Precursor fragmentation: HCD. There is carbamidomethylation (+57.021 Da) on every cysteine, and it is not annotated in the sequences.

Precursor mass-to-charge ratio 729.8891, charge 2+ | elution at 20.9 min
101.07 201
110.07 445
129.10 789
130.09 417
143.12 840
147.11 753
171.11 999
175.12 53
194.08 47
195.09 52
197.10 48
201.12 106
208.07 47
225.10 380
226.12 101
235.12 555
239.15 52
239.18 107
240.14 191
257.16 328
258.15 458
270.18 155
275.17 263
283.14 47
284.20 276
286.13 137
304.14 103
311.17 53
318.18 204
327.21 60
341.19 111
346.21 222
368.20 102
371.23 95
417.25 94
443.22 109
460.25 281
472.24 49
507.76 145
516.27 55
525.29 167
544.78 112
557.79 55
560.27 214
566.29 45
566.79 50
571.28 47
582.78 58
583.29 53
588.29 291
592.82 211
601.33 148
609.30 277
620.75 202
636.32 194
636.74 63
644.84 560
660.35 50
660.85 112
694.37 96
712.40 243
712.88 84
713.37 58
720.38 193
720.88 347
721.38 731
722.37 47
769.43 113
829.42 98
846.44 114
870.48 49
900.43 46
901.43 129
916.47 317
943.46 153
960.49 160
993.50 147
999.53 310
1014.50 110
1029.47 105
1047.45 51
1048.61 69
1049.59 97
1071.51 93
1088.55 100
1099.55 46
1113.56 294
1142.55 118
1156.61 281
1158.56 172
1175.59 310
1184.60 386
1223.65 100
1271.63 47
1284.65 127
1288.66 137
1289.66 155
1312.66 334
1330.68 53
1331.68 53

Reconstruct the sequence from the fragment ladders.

Given a precursor m/z of 729.8891 and a charge of 2+, the neutral mass equals 1457.764 Da.

The y ions, taken from the C-terminus, build up from water plus a proton (19.018):
y1 147.11: +128.09 = K
y2 275.17: +128.06 = Q
y3 346.21: +71.04 = A
y4 460.25: +114.04 = N
y(n) 846.44: +386.19 = a gap of unknown composition
y(n) 960.49: +114.05 = N
y(n) 1088.55: +128.06 = Q
y(n) 1175.59: +87.04 = S
y(n) 1288.66: +113.07 = L/I
From the last y ion to the intact peptide (MH+): 170.11 = a gap that fits A + V, or G + L/I (order open)

Beginning at a proton (1.007), read the b ions from the N-terminus:
b2 171.11: +170.10 = a gap that fits A + V, or G + L/I (order open)
b3 284.20: +113.09 = L/I
b4 371.23: +87.03 = S
b(n) 769.43: +398.20 = a gap of unknown composition
b(n) 870.48: +101.05 = T
b(n) 999.53: +129.05 = E
b(n) 1113.56: +114.03 = N
b(n) 1184.60: +71.04 = A
b(n) 1312.66: +128.06 = Q
The whole peptide (MH+ - H2O) lies 128.10 above the last b ion, matching K

Between the cleavages of b 769.43 and y 846.44, by the precursor mass: 156.09 = R

Combined: [170.10 Da]LSQNRTENAQK. These steps give only the mass of each gap. L stands for leucine or isoleucine, which have the same mass.

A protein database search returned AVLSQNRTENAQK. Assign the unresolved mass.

The gap of 170.10 is AV, calculated 170.106.
Total: 1457.759 Da calculated, 1457.764 Da from the precursor.

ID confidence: almost certain
What each peak is: 101.07 is imm Q, 129.10 is y1-H2O, 130.09 is y1-NH3, 143.12 is a2, 147.11 is y1, 171.11 is b2, 201.12 is LS internal, 257.16 is y2-H2O, 258.15 is y2-NH3, 275.17 is y2, 284.20 is b3, 346.21 is y3, 371.23 is b4, 443.22 is y4-NH3, 460.25 is y4, 472.24 is y8-NH3 2+, 544.78 is y9 2+, 588.29 is y10 2+, 636.32 is y11-NH3 2+, 644.84 is y11 2+, 694.37 is y12 2+, 720.88 is prec-H2O 2+, 721.38 is prec-NH3 2+, 769.43 is b7, 829.42 is y7-NH3, 846.44 is y7, 870.48 is b8, 943.46 is y8-NH3, 960.49 is y8, 999.53 is b9, 1071.51 is y9-NH3, 1088.55 is y9, 1113.56 is b10, 1156.61 is a11, 1158.56 is y10-NH3, 1175.59 is y10, 1184.60 is b11, 1271.63 is y11-NH3, 1288.66 is y11, 1289.66 is y11 isotope, 1312.66 is b12